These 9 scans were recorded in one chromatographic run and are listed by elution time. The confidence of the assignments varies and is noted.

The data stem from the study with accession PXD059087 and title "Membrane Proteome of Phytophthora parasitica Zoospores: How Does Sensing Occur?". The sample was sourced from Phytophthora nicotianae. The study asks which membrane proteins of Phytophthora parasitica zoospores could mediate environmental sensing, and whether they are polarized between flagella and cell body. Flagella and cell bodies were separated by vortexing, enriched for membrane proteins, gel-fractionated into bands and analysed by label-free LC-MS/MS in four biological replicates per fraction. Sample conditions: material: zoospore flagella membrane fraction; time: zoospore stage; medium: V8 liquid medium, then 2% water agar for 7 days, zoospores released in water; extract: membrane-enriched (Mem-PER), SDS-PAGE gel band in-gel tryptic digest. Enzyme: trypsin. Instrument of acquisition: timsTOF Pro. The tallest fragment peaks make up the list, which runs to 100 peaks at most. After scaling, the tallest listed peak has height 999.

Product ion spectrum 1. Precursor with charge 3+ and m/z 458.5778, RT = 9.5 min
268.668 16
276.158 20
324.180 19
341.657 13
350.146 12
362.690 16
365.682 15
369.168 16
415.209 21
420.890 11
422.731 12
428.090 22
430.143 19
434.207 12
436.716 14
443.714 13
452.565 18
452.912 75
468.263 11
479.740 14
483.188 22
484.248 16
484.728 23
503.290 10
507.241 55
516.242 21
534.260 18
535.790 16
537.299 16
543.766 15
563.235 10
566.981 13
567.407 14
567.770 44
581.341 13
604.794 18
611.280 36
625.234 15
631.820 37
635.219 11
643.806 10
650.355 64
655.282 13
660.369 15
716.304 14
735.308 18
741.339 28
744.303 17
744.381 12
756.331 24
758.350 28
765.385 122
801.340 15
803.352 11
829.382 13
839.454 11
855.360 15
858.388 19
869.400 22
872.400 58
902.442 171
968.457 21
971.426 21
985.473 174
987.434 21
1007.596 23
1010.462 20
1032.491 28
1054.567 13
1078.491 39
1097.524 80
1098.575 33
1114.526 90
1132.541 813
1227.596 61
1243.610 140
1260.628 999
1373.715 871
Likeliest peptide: IKTEHDFNLEK (99%)
Mods: none
Elemental formula: C61H96N16O20
Theoretical neutral mass: 1372.6987 Da
Backbone bonds with an ion: 10 of 10
Annotated peaks: 276.158 = y2 +EK; 503.290 = y4 +NL; 650.355 = y5 +F; 765.385 = y6 +D; 902.442 = y7 +H; 516.242 = y8 2+ +E; 1132.541 = y9 +T; 1260.628 = y10 +K; 362.690 = b6 2+; 985.473 = b8 +FN; 1098.575 = b9 +L; 1227.596 = b10 +E; 507.241 = y8-H2O 2+; 1114.526 = y9-H2O; 1243.610 = y10-NH3; 968.457 = b8-NH3; 484.248 = b8-H2O 2+; 484.728 = b8-NH3 2+; 452.565 = precursor-H2O 3+; 1373.715 = precursor; 483.188 = internal-TEHD

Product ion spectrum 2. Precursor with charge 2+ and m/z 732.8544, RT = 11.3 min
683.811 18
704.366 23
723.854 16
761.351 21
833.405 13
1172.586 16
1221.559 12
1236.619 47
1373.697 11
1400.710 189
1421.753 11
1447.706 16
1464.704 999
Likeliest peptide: VEAGM(+15.99)KEPFDTPK (90%)
Mods: oxidation on M5
Elemental formula: C64H101N15O22S
Theoretical neutral mass: 1463.6966 Da
Backbone bonds with an ion: 3 of 12
Annotated peaks: 704.366 = y6; 833.405 = y7 +E; 761.351 = b7; 1221.559 = b11; 723.854 = precursor-H2O 2+; 1464.704 = precursor

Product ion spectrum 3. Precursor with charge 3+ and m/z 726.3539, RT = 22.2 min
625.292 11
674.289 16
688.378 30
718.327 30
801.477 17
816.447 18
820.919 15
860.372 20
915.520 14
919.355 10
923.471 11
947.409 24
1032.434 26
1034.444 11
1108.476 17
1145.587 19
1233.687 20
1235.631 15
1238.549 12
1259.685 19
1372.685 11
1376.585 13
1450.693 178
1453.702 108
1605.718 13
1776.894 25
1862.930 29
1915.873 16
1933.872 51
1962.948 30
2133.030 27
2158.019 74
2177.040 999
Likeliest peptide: (+42.01)-GDVSHHEDITEVKDDLTPK (90%)
Mods: acetylation on the N-terminus
Elemental formula: C92H145N25O36
Theoretical neutral mass: 2176.0284 Da
Backbone bonds with an ion: 8 of 18
Organism: Phytophthora nicotianae
Annotated peaks: 816.447 = y7; 915.520 = y8 +V; 1145.587 = y10 +TE; 1776.894 = y15; 1962.948 = y17 +VS; 919.355 = b8; 1032.434 = b9 +I; 860.372 = b15 2+; 1933.872 = b17 +LT; 1915.873 = b17-H2O; 2177.040 = precursor

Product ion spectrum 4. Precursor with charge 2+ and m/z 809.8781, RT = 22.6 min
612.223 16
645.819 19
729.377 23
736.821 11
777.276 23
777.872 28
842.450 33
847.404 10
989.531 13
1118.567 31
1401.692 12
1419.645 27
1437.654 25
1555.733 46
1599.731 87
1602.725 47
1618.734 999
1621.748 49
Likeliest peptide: KKEDEVLFEGDM(+15.99)Y (90%)
Mods: oxidation on M12
Elemental formula: C71H107N15O26S
Theoretical neutral mass: 1617.7232 Da
Backbone bonds with an ion: 6 of 12
Organism: Phytophthora nicotianae
Annotated peaks: 777.276 = y6; 729.377 = b6; 989.531 = b8 +LF; 1118.567 = b9 +E; 645.819 = b11 2+ +GD; 1437.654 = b12 +M(+15.99); 736.821 = y12-H2O 2+; 1419.645 = b12-H2O; 777.872 = precursor-CH4SO 2+; 1618.734 = precursor

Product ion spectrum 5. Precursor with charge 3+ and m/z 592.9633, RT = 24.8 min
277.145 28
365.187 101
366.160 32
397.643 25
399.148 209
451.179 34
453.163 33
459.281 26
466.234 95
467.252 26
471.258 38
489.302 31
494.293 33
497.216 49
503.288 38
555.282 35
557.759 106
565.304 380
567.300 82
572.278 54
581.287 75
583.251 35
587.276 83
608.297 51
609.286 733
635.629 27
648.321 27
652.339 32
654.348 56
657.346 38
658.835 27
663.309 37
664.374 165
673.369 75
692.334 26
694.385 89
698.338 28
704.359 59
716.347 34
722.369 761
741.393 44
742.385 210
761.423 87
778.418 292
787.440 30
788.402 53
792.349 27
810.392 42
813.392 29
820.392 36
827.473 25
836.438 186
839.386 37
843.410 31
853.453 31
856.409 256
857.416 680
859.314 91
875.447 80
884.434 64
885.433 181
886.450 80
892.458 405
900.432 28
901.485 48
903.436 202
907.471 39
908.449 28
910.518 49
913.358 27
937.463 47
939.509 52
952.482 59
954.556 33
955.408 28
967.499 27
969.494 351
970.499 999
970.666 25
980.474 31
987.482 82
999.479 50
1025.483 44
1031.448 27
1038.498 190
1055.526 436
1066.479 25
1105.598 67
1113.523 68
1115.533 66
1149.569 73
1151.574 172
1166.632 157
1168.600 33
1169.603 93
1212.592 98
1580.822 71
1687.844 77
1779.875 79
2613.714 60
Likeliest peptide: HC(+57.02)TPIIYNNVVTSMK (99%)
Mods: carbamidomethylation on C2
Elemental formula: C77H125N21O23S2
Theoretical neutral mass: 1775.8699 Da
Backbone bonds with an ion: 9 of 14
Annotated peaks: 365.187 = y3 +SMK; 466.234 = y4 +T; 565.304 = y5 +V; 664.374 = y6 +V; 778.418 = y7 +N; 892.458 = y8 +N; 1055.526 = y9 +Y; 1168.600 = y10 +I; 399.148 = b3 +HC(+57.02)T; 609.286 = b5 +PI; 722.369 = b6 +I; 885.433 = b7 +Y; 999.479 = b8 +N; 1113.523 = b9 +N; 1212.592 = b10 +V; 1038.498 = y9-NH3; 1151.574 = y10-NH3; 704.359 = b6-H2O; 698.338 = b12-NH3 2+; 581.287 = a5

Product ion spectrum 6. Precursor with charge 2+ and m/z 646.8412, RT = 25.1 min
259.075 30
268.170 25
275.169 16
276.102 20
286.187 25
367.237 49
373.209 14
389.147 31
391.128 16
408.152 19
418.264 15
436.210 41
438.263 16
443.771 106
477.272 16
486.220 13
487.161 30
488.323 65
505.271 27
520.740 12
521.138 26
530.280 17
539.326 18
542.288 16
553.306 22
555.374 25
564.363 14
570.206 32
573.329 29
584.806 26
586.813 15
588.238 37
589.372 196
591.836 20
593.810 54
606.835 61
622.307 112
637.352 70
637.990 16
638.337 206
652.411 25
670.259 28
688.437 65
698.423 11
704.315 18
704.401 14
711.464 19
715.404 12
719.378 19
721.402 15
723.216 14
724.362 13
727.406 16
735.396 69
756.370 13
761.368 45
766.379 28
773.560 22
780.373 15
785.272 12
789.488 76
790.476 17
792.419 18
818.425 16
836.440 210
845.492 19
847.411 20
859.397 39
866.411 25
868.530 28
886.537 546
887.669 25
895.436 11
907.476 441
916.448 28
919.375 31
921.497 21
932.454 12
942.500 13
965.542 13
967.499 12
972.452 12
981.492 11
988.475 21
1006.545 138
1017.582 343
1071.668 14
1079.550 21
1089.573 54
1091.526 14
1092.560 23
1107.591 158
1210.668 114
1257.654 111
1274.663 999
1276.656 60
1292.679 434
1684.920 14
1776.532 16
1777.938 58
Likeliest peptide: QM(+15.99)MPTVTTVIR (99%)
Mods: oxidation on M2
Elemental formula: C54H97N15O17S2
Theoretical neutral mass: 1291.6628 Da
Backbone bonds with an ion: 6 of 10
Annotated peaks: 488.323 = y4; 589.372 = y5 +T; 688.437 = y6 +V; 789.488 = y7 +T; 886.537 = y8 +P; 443.771 = y8 2+; 1017.582 = y9 +M; 276.102 = b2 +QM(+15.99); 704.315 = b6; 286.187 = y5-H2O 2+; 868.530 = y8-H2O; 259.075 = b2-NH3; 487.161 = b4-NH3; 638.337 = precursor-NH3 2+; 1292.679 = precursor

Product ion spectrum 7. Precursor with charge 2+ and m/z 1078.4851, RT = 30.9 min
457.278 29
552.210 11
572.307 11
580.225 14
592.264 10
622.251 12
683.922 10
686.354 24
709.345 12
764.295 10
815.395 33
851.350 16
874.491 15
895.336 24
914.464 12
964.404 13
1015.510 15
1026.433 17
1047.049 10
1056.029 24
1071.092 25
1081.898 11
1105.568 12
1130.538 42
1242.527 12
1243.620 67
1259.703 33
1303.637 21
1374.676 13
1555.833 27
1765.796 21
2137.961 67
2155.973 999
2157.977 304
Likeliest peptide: MTAEM(+15.99)TTMLDTVENDPNVK (60%); or M(+15.99)TAEMTTMLDTVENDPNVK (40%)
Too few site-determining ions to place the modification firmly.
Annotated peaks for the first candidate: 457.278 = y4; 572.307 = y5 +D; 686.354 = y6 +N; 815.395 = y7 +E; 914.464 = y8 +V; 1015.510 = y9 +T; 1130.538 = y10 +D; 1243.620 = y11 +L; 1374.676 = y12 +M; 1026.433 = b9; 1242.527 = b11 +DT; 764.295 = b7-H2O; 895.336 = b8-H2O; 2155.973 = precursor

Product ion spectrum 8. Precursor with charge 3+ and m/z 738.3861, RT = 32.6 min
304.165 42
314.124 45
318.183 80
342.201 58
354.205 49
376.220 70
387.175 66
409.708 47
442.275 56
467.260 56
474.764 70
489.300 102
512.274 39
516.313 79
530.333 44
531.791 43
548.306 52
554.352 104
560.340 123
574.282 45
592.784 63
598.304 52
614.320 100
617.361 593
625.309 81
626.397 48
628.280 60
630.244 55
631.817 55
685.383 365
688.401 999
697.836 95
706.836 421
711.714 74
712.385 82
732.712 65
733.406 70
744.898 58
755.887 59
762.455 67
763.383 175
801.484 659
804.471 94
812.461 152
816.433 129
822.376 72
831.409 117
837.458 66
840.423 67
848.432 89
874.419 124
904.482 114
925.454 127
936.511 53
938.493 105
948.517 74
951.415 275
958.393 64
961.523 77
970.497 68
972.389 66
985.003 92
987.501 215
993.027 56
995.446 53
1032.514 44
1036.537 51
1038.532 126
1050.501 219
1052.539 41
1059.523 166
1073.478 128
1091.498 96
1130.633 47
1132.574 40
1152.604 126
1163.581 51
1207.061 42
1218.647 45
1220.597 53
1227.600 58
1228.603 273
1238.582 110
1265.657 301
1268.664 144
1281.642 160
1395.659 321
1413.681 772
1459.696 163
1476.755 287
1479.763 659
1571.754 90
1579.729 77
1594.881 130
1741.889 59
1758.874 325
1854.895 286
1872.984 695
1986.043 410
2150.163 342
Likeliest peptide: DLIIVAHSMGNNM(+15.99)LAGALATGK (80%); or DLIIVAHSM(+15.99)GNNMLAGALATGK (15%)
Too few site-determining ions to place the modification firmly.
Annotated peaks for the first candidate: 376.220 = y4; 489.300 = y5 +L; 560.340 = y6 +A; 617.361 = y7 +G; 688.401 = y8 +A; 801.484 = y9 +L; 948.517 = y10 +M(+15.99); 474.764 = y10 2+; 531.791 = y11 2+ +N; 1758.874 = y18; 993.027 = y20 2+ +II; 342.201 = b3 +DLI; 554.352 = b5 +IV; 762.455 = b7 +AH; 706.836 = b13 2+; 763.383 = b14 2+ +L; 1571.754 = y16-NH3; 1854.895 = y19-NH3; 1395.659 = b13-NH3; 697.836 = b13-H2O 2+; 732.712 = precursor-NH3 3+

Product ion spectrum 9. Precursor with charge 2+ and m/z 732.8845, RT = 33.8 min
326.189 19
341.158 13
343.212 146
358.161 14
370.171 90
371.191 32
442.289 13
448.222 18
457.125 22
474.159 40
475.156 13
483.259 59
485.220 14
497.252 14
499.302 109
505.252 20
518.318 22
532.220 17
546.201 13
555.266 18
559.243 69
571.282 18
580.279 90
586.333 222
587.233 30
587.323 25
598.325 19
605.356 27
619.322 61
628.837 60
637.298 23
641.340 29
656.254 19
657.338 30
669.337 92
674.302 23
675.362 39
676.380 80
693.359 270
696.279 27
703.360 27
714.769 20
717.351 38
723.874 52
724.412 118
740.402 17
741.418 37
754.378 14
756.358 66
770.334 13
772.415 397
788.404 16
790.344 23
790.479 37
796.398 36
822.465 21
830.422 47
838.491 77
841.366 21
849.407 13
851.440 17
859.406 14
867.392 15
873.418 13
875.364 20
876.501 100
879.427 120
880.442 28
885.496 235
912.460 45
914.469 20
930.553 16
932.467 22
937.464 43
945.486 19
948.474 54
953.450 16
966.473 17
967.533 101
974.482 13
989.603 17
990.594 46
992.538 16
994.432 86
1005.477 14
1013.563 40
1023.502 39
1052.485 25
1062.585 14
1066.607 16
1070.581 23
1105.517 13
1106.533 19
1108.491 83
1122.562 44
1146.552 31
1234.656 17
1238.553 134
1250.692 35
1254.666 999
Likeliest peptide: (-17.03)-QVPSGQLWSGVPAR (99%)
Mods: cyclisation to pyroglutamate on the N-terminus
Elemental formula: C66H101N19O19
Theoretical neutral mass: 1463.7521 Da
Backbone bonds with an ion: 9 of 13
Annotated peaks: 343.212 = y3 +PAR; 499.302 = y5 +GV; 586.333 = y6 +S; 772.415 = y7 +W; 885.496 = y8 +L; 1013.563 = y9 +Q; 1070.581 = y10 +G; 1254.666 = y12 +PS; 580.279 = b6; 693.359 = b7 +L; 879.427 = b8 +W; 966.473 = b9 +S; 1023.502 = b10 +G; 1122.562 = b11 +V; 326.189 = y3-NH3; 619.322 = y12-NH3 2+; 948.474 = b9-H2O; 1005.477 = b10-H2O; 723.874 = precursor-H2O 2+; 483.259 = internal-PSGQL; 669.337 = internal-PSGQLW